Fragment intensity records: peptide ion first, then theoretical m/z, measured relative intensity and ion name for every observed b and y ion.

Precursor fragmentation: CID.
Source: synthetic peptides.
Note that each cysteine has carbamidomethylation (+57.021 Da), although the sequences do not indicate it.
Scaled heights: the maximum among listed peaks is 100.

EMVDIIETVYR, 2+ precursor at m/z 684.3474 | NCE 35
261.090; 6 b2+,
334.174; 1 y5++,
338.182; 31 y2+,
360.159; 4 b3+,
437.251; 18 y3+,
447.258; 1 y7++,
475.186; 5 b4+,
504.772; 2 y8++,
538.298; 40 y4+,
554.306; 7 y9++,
588.270; 27 b5+,
619.826; 4 y10++,
667.341; 95 y5+,
701.354; 9 b6+,
780.425; 100 y6+,
830.396; 8 b7+,
893.509; 14 y7+,
931.444; 5 b8+,
1008.536; 32 y8+,
1030.513; 5 b9+,
1107.604; 16 y9+,
1193.576; 9 b10+

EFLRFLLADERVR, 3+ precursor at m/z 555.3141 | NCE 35
175.119; 6 y1+,
215.648; 8 y3++,
273.655; 1 b4++,
274.187; 7 y2+,
277.118; 3 b2+,
280.169; 100 y4++,
337.683; 3 y5++,
373.201; 3 y6++,
390.202; 4 b3+,
403.732; 3 b6++,
429.743; 3 y7++,
430.288; 2 y3+,
460.274; 4 b7++,
486.285; 5 y8++,
546.303; 4 b4+,
559.331; 3 y4+,
617.827; 1 b10++,
637.870; 2 y10++,
674.358; 5 y5+,
693.372; 2 b5+,
694.412; 17 y11++,
695.878; 13 b11++,
745.395; 10 y6+,
767.946; 4 y12++,
806.456; 3 b6+,
919.540; 2 b7+,
990.577; 1 b8+,
1105.604; 40 b9+,
1234.647; 1 b10+

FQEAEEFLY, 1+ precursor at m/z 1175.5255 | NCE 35
405.177; 2 b3+,
476.214; 2 b4+,
605.257; 4 b5+,
700.319; 2 y5+,
734.299; 10 b6+,
881.368; 30 b7+,
900.399; 2 y7+,
994.452; 100 b8+

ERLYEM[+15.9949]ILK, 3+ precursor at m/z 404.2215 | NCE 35
147.113; 92 y1+,
187.144; 24 y3++,
260.197; 92 y2+,
281.653; 8 b4++,
286.151; 8 b2+,
325.183; 20 y5++,
346.174; 16 b5++,
373.281; 96 y3+,
419.692; 20 b6++,
463.257; 8 y7++,
476.234; 24 b7++,
520.316; 100 y4+,
532.776; 28 b8++,
541.307; 16 y8++,
562.298; 12 b4+,
649.359; 36 y5+

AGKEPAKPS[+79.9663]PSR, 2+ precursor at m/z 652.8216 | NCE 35
257.161; 11 b3+,
341.698; 16 b7++,
359.204; 61 y3+,
386.203; 100 b4+,
411.697; 11 y7++,
460.223; 2 y8++,
522.250; 2 b10++,
526.202; 21 y4+,
554.293; 16 b6+,
565.766; 15 b11++,
588.792; 42 y10++,
617.303; 37 y11++,
623.255; 75 y5+,
682.388; 76 b7+,
779.441; 4 b8+,
822.387; 22 y7+,
919.440; 95 y8+,
946.439; 11 b9+,
1043.492; 3 b10+,
1048.482; 4 y9+,
1130.524; 4 b11+

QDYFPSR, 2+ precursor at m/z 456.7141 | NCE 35
244.093; 5 b2+,
262.151; 3 y2+,
335.171; 3 y5++,
359.204; 100 y3+,
407.156; 4 b3+,
506.272; 12 y4+,
554.225; 3 b4+,
669.336; 12 y5+,
784.362; 1 y6+